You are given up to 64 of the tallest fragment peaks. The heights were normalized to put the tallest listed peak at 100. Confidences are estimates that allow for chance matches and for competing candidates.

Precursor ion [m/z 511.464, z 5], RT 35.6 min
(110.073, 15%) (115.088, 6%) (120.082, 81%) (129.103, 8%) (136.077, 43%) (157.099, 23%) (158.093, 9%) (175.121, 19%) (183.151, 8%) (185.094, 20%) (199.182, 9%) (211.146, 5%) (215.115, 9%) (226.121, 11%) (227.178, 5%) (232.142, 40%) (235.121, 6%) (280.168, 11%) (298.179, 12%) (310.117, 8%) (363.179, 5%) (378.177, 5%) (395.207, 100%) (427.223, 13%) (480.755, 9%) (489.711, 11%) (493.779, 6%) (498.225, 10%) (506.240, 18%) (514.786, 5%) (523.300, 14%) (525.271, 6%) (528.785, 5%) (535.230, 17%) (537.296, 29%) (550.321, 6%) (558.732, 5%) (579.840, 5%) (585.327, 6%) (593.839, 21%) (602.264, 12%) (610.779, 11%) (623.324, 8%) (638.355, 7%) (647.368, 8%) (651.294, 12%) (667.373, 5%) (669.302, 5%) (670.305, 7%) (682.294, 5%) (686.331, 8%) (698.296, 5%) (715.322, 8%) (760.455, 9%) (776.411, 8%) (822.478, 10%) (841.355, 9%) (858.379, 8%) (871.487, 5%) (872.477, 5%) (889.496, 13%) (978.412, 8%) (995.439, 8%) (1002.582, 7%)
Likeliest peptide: SPLEKPHNGLLFPQHGDYQYGR
Match confidence: 0.99
Could also be: none in contention
Theoretical neutral mass: 2552.2561 Da
Intensity explained: 80%
Bond coverage: 13 of 21
From protein: Solute carrier family 35 member E1 (SLC35E1, Q96K37)
Organism: Homo sapiens
Observed mass: 2552.284 Da
Order taken from the database: S1-P2, K5-G9, P13-Q14, G16-D17, Y18-Q19
Interpreted peaks:
395.207  y3
120.082  immonium F
136.077  immonium Y
232.142  y2
537.296  b10²⁺
157.099  a2
593.839  b11²⁺
185.094  b2
175.121  y1
506.240  y4-NH3
535.230  PQHGD internal
110.073  immonium H
427.223  b4
298.179  b3
602.264  y10-NH3²⁺
610.779  y10²⁺
489.711  y8-NH3²⁺
226.121  PQ internal
280.168  b3-H2O
498.225  y8²⁺
215.115  y2-NH3
158.093  y1-NH3
841.355  y7-NH3
199.182  LL-CO internal
480.755  b9²⁺
686.331  y5
310.117  HGD internal
183.151  PL-CO internal
858.379  y7
978.412  y8-NH3
623.324  b17³⁺
995.439  y8
235.121  PH internal
585.327  b11-NH3²⁺
378.177  y3-NH3
211.146  PL internal
669.302  y5-NH3
227.178  LL internal
528.785  b10-NH3²⁺
363.179  PQH internal
667.373  b12²⁺
698.296  PQHGDY internal

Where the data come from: Sample organism: Homo sapiens. The digesting enzyme was trypsin. Fragmentation was done with HCD.